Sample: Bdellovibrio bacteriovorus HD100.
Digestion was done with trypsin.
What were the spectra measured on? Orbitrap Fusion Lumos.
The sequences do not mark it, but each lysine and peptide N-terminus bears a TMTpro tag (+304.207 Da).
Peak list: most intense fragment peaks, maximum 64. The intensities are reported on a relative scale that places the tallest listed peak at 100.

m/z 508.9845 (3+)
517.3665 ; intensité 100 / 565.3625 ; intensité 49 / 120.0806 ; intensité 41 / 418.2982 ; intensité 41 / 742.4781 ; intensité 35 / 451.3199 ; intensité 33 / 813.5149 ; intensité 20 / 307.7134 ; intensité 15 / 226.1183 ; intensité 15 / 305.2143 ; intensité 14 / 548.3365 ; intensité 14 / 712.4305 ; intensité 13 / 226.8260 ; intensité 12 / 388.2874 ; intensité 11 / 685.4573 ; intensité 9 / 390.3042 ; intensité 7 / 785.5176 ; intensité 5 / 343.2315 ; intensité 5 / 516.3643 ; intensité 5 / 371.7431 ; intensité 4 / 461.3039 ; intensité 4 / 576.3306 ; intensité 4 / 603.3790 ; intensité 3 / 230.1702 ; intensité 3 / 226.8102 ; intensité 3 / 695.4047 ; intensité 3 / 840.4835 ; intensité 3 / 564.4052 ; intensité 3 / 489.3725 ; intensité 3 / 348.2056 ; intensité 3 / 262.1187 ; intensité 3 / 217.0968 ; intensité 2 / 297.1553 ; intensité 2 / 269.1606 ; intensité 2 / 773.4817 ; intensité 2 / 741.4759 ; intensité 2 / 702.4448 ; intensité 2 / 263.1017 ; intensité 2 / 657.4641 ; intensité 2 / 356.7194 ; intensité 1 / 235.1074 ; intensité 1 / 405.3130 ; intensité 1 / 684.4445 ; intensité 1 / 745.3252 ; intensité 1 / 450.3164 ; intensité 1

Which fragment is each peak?
imm. F at 120.08 | PAG internal at 226.12 | FN internal at 262.12 | PAGA internal at 297.16 | whole tag at 305.21 | y3-17^2+ at 348.21 | y3^2+ at 356.72 | a1 at 390.30 | b1 at 418.30 | y1 at 451.32 | a2 at 489.37 | b2 at 517.37 | y2-17 at 548.34 | y2 at 565.36 | a4 at 657.46 | b4 at 685.46 | y3-17 at 695.40 | y3 at 712.43 | b5 at 742.48 | a6 at 785.52 | b6 at 813.51 | y5 at 840.48

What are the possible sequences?
IVPAGAFNK, very strong, 99%